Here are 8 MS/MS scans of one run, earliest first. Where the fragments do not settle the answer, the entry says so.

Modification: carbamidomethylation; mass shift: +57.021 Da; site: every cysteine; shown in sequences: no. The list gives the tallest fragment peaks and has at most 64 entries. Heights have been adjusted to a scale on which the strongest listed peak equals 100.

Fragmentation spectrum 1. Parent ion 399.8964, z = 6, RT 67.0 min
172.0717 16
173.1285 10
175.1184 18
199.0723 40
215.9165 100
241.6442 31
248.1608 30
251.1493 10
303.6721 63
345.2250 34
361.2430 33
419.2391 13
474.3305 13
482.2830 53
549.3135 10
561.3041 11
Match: GLIHQPNTSKLPDLINGIHAVR picked at isotope +1
Confidence in the match: 55%
Close rivals: none in contention
Matched peaks: y1 at 175.1184, y4++ at 241.6442, y3 at 345.2250, y4 at 482.2830, b5 at 549.3135

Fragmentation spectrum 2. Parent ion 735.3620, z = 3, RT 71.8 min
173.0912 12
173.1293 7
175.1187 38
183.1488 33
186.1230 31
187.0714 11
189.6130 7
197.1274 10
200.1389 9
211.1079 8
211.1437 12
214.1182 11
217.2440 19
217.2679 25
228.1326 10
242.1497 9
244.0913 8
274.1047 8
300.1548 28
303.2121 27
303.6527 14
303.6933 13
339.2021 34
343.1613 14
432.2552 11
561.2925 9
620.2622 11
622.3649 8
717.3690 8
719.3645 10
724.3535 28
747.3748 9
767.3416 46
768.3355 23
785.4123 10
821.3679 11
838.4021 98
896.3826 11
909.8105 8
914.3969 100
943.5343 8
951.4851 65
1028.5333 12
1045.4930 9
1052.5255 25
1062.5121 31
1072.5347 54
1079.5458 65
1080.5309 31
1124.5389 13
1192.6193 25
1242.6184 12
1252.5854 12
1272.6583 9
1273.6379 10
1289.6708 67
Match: KMSTGDFFPLQINYEEKR picked at isotope +1
Confidence in the match: 99%
Close rivals: none in contention
Molecular formula: C99H151N25O30S; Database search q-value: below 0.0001; Order taken from the database: K1-D6
Matched peaks: y1 at 175.1187, int(PL-CO) at 183.1488, int(IN-CO) at 200.1389, int(PL) at 211.1437, int(IN) at 228.1326, int(LQ) at 242.1497, y2 at 303.2121, int(PLQ) at 339.2021, y3 at 432.2552, y4 at 561.2925, b6 at 620.2622, y5 at 724.3535, b7 at 767.3416, y6-NH3 at 821.3679, y6 at 838.4021, b8-H2O at 896.3826, b8 at 914.3969, y7 at 951.4851, y8-NH3 at 1062.5121, y8 at 1079.5458, b10 at 1124.5389, y9 at 1192.6193, b11 at 1252.5854, y10-NH3 at 1272.6583, y10 at 1289.6708

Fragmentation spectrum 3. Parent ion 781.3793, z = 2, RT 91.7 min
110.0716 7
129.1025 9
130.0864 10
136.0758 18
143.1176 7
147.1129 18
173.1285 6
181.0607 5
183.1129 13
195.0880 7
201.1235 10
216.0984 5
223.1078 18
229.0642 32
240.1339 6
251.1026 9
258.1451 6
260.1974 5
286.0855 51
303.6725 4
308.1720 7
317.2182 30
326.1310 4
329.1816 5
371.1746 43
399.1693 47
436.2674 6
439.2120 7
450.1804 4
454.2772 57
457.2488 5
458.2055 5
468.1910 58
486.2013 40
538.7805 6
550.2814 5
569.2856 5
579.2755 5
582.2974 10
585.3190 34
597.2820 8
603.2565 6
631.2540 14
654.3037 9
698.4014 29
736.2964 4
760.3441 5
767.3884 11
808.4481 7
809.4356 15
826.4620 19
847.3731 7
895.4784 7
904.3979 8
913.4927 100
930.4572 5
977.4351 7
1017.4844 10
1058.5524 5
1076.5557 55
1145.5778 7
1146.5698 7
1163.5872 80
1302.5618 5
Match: MN[-17.0265]GLSYSQLMHGLK
Confidence in the match: 70%
Close rivals: none in contention
Matched peaks: immonium H at 110.0716, y1-H2O at 129.1025, y1-NH3 at 130.0864, immonium Y at 136.0758, y1 at 147.1129, int(LS-CO) at 173.1285, int(LS-H2O) at 183.1129, int(HG) at 195.0880, int(LS) at 201.1235, int(SQ) at 216.0984, int(SY-CO) at 223.1078, b2 at 229.0642, int(GLS-H2O) at 240.1339, int(SY) at 251.1026, int(GLS) at 258.1451, y2 at 260.1974, b3 at 286.0855, int(HGL) at 308.1720, y3 at 317.2182, int(MHG) at 326.1310, int(SQL) at 329.1816, a4 at 371.1746, b4 at 399.1693, y4-H2O at 436.2674, int(LMHG) at 439.2120, y4 at 454.2772, y8++ at 457.2488, a5 at 458.2055, b5-H2O at 468.1910, b5 at 486.2013, y9++ at 538.7805, y10++ at 582.2974, y5 at 585.3190, b6-H2O at 631.2540, y6 at 698.4014, b7 at 736.2964, y7-NH3 at 809.4356, y7 at 826.4620, y8-H2O at 895.4784, y8 at 913.4927, b9 at 977.4351, y9-H2O at 1058.5524, y9 at 1076.5557, y10-H2O at 1145.5778, y10-NH3 at 1146.5698, y10 at 1163.5872, b12 at 1302.5618

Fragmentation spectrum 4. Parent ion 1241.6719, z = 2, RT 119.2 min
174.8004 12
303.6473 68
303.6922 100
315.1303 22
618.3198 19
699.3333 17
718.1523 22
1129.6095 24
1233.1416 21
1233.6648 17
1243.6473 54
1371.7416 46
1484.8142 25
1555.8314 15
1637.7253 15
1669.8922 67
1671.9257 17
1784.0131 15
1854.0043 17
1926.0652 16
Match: GEQLEAAINALKNGEVLLVENTR picked at isotope +1
Confidence in the match: 90%
Close rivals: none in contention
Molecular formula: C106H181N31O37; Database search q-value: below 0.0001; Order taken from the database: G1-Q3, L4-A6, G14-L18, V19-R23
Matched peaks: b3 at 315.1303, y5 at 618.3198, b7 at 699.3333, y10 at 1129.6095, y11 at 1243.6473, y12 at 1371.7416, y13 at 1484.8142, y14 at 1555.8314, y15 at 1669.8922, y17 at 1854.0043

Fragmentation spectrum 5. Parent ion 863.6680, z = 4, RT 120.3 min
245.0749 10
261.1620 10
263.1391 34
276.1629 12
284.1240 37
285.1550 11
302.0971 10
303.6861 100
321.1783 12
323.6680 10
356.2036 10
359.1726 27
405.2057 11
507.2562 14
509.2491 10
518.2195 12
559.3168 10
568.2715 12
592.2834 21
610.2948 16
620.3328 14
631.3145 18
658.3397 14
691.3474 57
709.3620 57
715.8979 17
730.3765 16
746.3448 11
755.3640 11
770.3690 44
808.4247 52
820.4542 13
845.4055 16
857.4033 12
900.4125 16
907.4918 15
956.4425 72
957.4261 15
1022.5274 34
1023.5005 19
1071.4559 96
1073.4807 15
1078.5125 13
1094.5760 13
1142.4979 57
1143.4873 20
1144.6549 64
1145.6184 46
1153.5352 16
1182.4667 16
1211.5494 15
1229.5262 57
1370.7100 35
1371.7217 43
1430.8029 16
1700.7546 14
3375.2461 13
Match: NHASVTVVVDPADYAEILDELSAN[+0.9840]GETSFETR picked at isotope +1
Confidence in the match: 60%
Close rivals: NHASVTVVVDPADYAEILDELSANGETSFETR picked at isotope +2 - 25%
Matched peaks for the first candidate: y2 at 276.1629, int(DPA) at 284.1240, int(N[+0.9840]GE) at 302.0971, y3 at 405.2057, b5 at 509.2491, int(PADYA) at 518.2195, b6-H2O at 592.2834, b6 at 610.2948, b7-H2O at 691.3474, b7 at 709.3620, b15++ at 770.3690, b8 at 808.4247, b9 at 907.4918, y17++ at 956.4425, b10 at 1022.5274, y19++ at 1073.4807, y11-NH3 at 1182.4667

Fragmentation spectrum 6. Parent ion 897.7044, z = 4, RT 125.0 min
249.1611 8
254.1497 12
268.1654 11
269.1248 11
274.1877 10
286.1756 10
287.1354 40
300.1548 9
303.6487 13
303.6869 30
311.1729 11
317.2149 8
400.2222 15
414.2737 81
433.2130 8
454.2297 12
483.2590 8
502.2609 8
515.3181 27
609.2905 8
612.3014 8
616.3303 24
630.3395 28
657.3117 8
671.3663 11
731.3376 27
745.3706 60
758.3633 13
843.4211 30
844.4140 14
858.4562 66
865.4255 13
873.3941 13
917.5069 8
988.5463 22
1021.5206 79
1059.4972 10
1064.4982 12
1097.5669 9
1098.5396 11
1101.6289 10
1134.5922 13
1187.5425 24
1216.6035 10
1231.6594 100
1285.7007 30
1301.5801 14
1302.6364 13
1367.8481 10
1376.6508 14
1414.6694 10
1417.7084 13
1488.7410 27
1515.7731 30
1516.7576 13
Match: TGQLTEQDWQNITLAQGTLADAPIYIDDTPGIK picked at isotope +1
Confidence in the match: 98%
Close rivals: none in contention
Molecular formula: C158H248N40O55; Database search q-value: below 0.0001; Order taken from the database: T1-Q3, T5-Q7, W9-Q10, T13-L19, D21-A22, G31-K33
Matched peaks: y5-H2O++ at 249.1611, int(PGI) at 268.1654, b3-H2O at 269.1248, int(TLA) at 286.1756, b3 at 287.1354, int(LAD) at 300.1548, y3 at 317.2149, b4 at 400.2222, y4 at 414.2737, b5-H2O at 483.2590, y9-H2O++ at 502.2609, y5 at 515.3181, b6-H2O at 612.3014, y11++ at 616.3303, y6 at 630.3395, y7 at 745.3706, b7 at 758.3633, y16-NH3++ at 843.4211, y8 at 858.4562, b8 at 873.3941, y9 at 1021.5206, y10 at 1134.5922, b10 at 1187.5425, y11 at 1231.6594, b11 at 1301.5801, b12 at 1414.6694, y13 at 1417.7084, y14 at 1488.7410

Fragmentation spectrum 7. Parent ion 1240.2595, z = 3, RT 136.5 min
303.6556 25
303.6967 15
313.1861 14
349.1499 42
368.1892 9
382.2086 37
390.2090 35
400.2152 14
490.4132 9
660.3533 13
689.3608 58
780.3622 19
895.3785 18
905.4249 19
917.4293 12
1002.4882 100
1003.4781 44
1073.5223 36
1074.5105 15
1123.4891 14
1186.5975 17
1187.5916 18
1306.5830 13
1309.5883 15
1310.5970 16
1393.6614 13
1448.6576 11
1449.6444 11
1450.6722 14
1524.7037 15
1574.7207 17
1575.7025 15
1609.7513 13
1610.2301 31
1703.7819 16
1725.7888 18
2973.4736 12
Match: ALQSVATFDAYIYEKLEQ[+0.9840]EAHSVLDDYENQAR picked at isotope +1
Confidence in the match: 80%
Close rivals: ALQSVATFDAYIYEKLEQEAHSVLDDYENQAR picked at isotope +2 - 10%
Matched peaks for the first candidate: b3 at 313.1861, b4-H2O at 382.2086, b4 at 400.2152, y6 at 780.3622, y7 at 895.3785, y18++ at 1073.5223, y9 at 1123.4891, y11 at 1309.5883, y11 13C at 1310.5970, y24++ at 1450.6722, y26++ at 1574.7207, y27++ at 1610.2301

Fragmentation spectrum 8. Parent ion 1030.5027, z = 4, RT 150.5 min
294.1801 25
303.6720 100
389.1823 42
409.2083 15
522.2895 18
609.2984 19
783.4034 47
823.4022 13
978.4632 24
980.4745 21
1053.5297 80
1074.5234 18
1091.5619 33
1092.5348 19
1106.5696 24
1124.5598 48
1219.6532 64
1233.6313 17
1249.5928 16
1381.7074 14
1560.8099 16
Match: TGQTYWQLLPLTTTSYGDSPYQSFSAVAGNVNFIDFK picked at isotope +2
Confidence in the match: 85%
Close rivals: none in contention
Molecular formula: C190H274N44O59; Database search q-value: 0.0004; Order taken from the database: T1-L8, P10-F24, S25-V27, G29-V31, N32-F33, F36-K37
Matched peaks: y2 at 294.1801, int(PYQ) at 389.1823, y3 at 409.2083, y4 at 522.2895, y6 at 783.4034, b8 at 978.4632, y9 at 1053.5297, b9-NH3 at 1074.5234, b9 at 1091.5619, y10-H2O at 1106.5696, y10 at 1124.5598, y13 at 1381.7074

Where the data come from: Species sampled: Streptococcus mutans serotype C. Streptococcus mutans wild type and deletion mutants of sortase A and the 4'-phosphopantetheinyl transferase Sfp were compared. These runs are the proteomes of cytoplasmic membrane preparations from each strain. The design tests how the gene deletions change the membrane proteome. Sample conditions: material: cytoplasmic membrane; medium: Terleckyj defined medium; genotype: wild type. Digestion of the proteins employed trypsin. MS used: Q Exactive HF.